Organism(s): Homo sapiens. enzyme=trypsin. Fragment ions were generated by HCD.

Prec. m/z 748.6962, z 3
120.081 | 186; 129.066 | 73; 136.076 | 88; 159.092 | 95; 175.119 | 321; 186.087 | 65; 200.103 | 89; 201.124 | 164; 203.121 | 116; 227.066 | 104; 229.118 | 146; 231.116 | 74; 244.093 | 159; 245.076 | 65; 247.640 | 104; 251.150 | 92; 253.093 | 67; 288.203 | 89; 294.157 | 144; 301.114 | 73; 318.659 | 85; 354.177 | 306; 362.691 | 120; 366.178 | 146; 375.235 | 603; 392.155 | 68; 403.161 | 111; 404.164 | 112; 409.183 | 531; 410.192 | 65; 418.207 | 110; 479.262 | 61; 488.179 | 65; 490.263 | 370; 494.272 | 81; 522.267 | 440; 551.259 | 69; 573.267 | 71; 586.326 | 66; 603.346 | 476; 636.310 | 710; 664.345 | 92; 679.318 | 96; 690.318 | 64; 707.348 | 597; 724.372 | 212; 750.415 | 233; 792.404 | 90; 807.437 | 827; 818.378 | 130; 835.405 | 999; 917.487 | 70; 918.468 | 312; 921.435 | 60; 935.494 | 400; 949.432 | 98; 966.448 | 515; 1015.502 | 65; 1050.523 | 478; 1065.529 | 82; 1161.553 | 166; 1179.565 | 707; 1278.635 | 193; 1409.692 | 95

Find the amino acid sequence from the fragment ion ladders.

With a charge of 3+, the precursor at m/z 748.6962 amounts to 2243.067 Da as a neutral molecule.

The y ladder begins at 19.018 (water plus a proton) and is read from the C-terminus:
y1 175.119: +156.101 = R
y2 288.203: +113.084 = L/I
y3 375.235: +87.032 = S
y4 490.263: +115.028 = D
y5 603.346: +113.083 = L/I
y6 750.415: +147.069 = F
y7 807.437: +57.022 = G
y8 935.494: +128.057 = Q
y9 1050.523: +115.029 = D
y10 1179.565: +129.042 = E
y11 1278.635: +99.070 = V
The gap from the last y ion to the whole peptide (MH+) is 965.44, which corresponds to a gap (residues unknown)

b series, N-terminal residue first, counted from a proton (1.007):
b2 294.157: +293.150 = maybe H + R; order not shown
b3 409.183: +115.026 = D
b4 522.267: +113.084 = L/I
b5 636.310: +114.043 = N
b6 707.348: +71.038 = A
b7 835.405: +128.057 = Q
b8 966.448: +131.043 = M

Putting the steps together: [293.150 Da]DLNAQMVEDQGFLDSLR. This is not a full sequence. Read L as L or I.

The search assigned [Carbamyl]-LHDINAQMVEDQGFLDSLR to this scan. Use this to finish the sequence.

The gap of 293.150 is [Carbamyl]-LH, calculated 293.149.
Its calculated mass is 2243.064 Da, and the precursor gives 2243.067.

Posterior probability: 0.99
Ions assigned: 175.12: y1, 288.20: y2, 375.24: y3, 490.26: y4, 603.35: y5, 750.42: y6, 807.44: y7, 935.49: y8, 1050.52: y9, 1179.57: y10, 1278.64: y11, 294.16: b2, 409.18: b3, 522.27: b4, 636.31: b5, 318.66: b5++, 707.35: b6, 354.18: b6++, 835.41: b7, 418.21: b7++, 966.45: b8, 586.33: y5-NH3, 917.49: y8-H2O, 1161.55: y10-H2O, 690.32: b6-NH3, 818.38: b7-NH3, 494.27: a4, 186.09: internal NA, 200.10: internal AQ, 201.12: internal SL, 203.12: internal MV-CO, 227.07: internal ED-H2O, 229.12: internal DI, 231.12: internal MV, 244.09: internal DQ, 245.08: internal ED, 253.09: internal HD, 301.11: internal DQG, 366.18: internal HDI, 120.08: immonium F